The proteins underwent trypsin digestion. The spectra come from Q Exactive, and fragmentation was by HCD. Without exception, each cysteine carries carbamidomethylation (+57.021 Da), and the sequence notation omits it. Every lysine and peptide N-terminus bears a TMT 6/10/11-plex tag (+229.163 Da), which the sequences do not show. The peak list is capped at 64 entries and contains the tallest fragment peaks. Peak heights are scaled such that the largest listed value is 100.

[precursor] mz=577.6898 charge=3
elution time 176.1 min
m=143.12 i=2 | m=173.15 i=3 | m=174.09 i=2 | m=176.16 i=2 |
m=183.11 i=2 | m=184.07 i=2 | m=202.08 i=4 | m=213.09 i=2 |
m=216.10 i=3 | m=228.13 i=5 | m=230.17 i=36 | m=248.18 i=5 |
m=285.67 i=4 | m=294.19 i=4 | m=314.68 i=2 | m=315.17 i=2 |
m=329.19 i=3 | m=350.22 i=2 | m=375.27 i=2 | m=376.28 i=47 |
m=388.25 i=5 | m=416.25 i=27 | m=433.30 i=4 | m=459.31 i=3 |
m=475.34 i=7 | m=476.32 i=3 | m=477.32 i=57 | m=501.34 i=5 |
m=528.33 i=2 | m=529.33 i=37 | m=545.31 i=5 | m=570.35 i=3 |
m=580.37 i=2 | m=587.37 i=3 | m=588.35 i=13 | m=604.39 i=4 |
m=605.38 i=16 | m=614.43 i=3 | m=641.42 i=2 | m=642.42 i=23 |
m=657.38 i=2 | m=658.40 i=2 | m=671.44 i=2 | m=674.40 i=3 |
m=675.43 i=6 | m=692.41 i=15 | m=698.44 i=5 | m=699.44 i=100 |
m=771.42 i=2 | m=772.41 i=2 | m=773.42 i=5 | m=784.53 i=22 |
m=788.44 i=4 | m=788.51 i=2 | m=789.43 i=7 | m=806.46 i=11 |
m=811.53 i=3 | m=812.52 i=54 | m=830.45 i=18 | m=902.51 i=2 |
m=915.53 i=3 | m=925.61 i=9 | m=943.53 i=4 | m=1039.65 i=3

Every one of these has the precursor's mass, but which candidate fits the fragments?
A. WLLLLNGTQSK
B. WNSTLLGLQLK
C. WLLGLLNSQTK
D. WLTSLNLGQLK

C. Tally of matched b and y ions: 7 for A, 3 for B, 12 for C and 4 for D.

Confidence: 0.99
Ion assignments:
- 174.09: internal NS-CO
- 184.07: internal NS-H2O
- 202.08: internal NS
- 216.10: internal SQ
- 228.13: internal LN
- 230.17: cleaved tag
- 294.19: y3-H2O++
- 315.17: internal LNS
- 376.28: y1
- 388.25: a1
- 416.25: b1
- 459.31: y2-H2O
- 477.32: y2
- 501.34: a2
- 529.33: b2
- 587.37: y3-H2O
- 588.35: y3-NH3
- 605.38: y3
- 614.43: a3
- 642.42: b3
- 671.44: a4
- 674.40: y4-H2O
- 692.41: y4
- 699.44: b4
- 784.53: a5
- 788.44: y5-H2O
- 789.43: y5-NH3
- 806.46: y5
- 812.52: b5
- 902.51: y6-NH3
- 925.61: b6
- 1039.65: b7